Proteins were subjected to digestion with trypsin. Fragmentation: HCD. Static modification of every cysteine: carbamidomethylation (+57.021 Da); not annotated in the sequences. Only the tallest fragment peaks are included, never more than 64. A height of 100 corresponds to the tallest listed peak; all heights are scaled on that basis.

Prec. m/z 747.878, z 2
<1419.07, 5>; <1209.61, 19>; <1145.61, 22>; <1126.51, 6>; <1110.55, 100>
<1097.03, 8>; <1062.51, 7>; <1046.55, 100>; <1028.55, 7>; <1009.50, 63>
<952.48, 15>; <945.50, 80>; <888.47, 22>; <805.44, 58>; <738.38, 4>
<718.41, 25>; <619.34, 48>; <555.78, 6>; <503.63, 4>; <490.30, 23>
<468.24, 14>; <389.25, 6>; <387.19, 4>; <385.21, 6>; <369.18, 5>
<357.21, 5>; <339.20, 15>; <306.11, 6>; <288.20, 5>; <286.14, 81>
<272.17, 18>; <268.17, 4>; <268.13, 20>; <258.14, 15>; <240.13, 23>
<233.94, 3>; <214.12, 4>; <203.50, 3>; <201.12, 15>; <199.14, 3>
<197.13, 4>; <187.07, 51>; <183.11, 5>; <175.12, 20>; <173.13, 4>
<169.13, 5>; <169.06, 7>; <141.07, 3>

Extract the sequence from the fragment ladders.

Neutral mass 1493.741 Da (precursor m/z 747.878, 2+).

y series, C-terminal residue first, counted from water plus a proton (19.018):
y1 175.12: +156.10 = R
y2 288.20: +113.08 = L/I
y3 389.25: +101.05 = T
y4 490.30: +101.05 = T
y5 619.34: +129.04 = E
y6 718.41: +99.07 = V
y7 805.44: +87.03 = S
y8 952.48: +147.04 = M(+15.99)
y9 1009.50: +57.02 = G
y10 1110.55: +101.05 = T
y11 1209.61: +99.06 = V
From the last y ion to the whole peptide (MH+): 285.14 = tentatively E + R, or V + W, order unknown

Beginning at a proton (1.007), read the b ions from the N-terminus:
b? 187.07: +186.06 = tentatively W, or A + D, or E + G, order unknown
b? 286.14: +99.07 = V
b? 385.21: +99.07 = V

Partial sequence: <gap 186.06>VVTGM(+15.99)SVETTLR. L = Leu or Ile.

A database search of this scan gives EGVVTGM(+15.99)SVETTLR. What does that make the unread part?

EG accounts for the 186.06 gap (calc. 186.064).
Calculated mass 1493.740 Da; observed 1493.741 Da.

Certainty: confident, 99%
Ions assigned: 175.12 -> y1, 288.20 -> y2, 389.25 -> y3, 490.30 -> y4, 619.34 -> y5, 718.41 -> y6, 805.44 -> y7, 952.48 -> y8, 1009.50 -> y9, 1110.55 -> y10, 555.78 -> y10(2+), 1209.61 -> y11, 187.07 -> b2, 286.14 -> b3, 385.21 -> b4, 888.47 -> y8-64, 945.50 -> y9-64, 1046.55 -> y10-64, 1145.61 -> y11-64, 169.06 -> b2-18, 268.13 -> b3-18, 468.24 -> b5-18, 258.14 -> a3, 357.21 -> a4, 173.13 -> VT-28 internal, 183.11 -> VT-18 internal, 199.14 -> VV internal, 201.12 -> VT internal, 306.11 -> TGM(+15.99) internal